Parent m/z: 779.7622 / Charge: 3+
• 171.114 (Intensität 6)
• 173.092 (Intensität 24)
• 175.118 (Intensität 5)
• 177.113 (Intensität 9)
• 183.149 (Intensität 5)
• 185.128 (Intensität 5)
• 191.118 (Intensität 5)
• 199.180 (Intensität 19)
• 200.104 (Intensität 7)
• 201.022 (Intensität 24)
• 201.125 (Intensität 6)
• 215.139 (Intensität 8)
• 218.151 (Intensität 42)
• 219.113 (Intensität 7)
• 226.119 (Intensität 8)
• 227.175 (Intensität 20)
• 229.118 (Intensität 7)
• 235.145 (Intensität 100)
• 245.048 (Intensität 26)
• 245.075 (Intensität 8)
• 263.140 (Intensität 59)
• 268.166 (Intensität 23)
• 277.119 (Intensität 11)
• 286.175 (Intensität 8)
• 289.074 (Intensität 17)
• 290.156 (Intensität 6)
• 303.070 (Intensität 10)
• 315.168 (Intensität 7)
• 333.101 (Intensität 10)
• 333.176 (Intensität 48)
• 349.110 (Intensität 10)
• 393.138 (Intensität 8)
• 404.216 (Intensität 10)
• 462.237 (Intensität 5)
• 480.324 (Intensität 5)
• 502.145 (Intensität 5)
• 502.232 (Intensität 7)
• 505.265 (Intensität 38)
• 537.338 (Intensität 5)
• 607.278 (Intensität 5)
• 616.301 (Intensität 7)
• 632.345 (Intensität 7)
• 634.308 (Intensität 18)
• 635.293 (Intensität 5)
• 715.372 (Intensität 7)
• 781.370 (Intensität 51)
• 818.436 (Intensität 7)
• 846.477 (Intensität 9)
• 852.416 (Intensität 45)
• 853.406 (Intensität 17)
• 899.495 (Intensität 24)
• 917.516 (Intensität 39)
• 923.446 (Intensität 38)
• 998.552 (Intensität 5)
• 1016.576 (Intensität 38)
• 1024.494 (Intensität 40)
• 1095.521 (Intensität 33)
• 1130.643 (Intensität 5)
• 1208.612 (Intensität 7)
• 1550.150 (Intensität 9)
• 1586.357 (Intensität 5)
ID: VYAQGLTLAVLIATAAFETADAK
Match confidence: 99%
Molecular formula: C107H173N25O33 | Calculated mass: 2336.2628 Da | Precursor error: +0.9 ppm | Matched intensity: 79% | Cleavages seen: 17 of 22 | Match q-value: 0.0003 | Source protein: HIG1 domain-containing protein (SMACR_05739, A0A8S8ZJX9) | Taxon: Sordaria macrospora
Ions assigned:
171.114: internal GL
173.092: internal AT
185.128: internal LA
191.118: internal AF-28
199.180: internal LI-28
200.104: internal AQ
201.125: y2-17
215.139: internal LT
218.151: y2
219.113: internal AF
227.175: internal LI
235.145: a2
263.140: b2
268.166: internal TLA-18
277.119: internal FE
286.175: internal TLA
315.168: y3-18
333.176: y3
404.216: y4
462.237: b4
502.232: b5-17
505.265: y5
616.301: y6-18
632.345: b6
634.308: y6
715.372: b7-18
781.370: y7
846.477: b8
852.416: y8
899.495: b9-18
917.516: b9
923.446: y9
1016.576: b10
1024.494: y10
1095.521: y11
1208.612: y12

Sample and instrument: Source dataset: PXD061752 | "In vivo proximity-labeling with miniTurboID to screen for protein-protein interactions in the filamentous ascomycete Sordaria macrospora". Biological source: Sordaria macrospora. Proximity labeling (BioID) with a smaller miniTurboID biotin ligase was tested in the filamentous fungus Sordaria macrospora, using the STRIPAK interactor SCI1 as bait. Strains expressing SCI1-TurboID, SCI1-miniTurboID (complementing a sci1 deletion) or free TurboID (control) were grown in three biological replicates, and biotinylated proteins were enriched and identified by label-free LC-MS. Recorded for this sample: material: mycelium, biotin affinity-enriched proteins; medium: Biomalt maize medium. Proteins were digested with trypsin. Acquired on Q Exactive HF. Where isotope peaks gave a fragment's charge, it was converted to its singly charged m/z.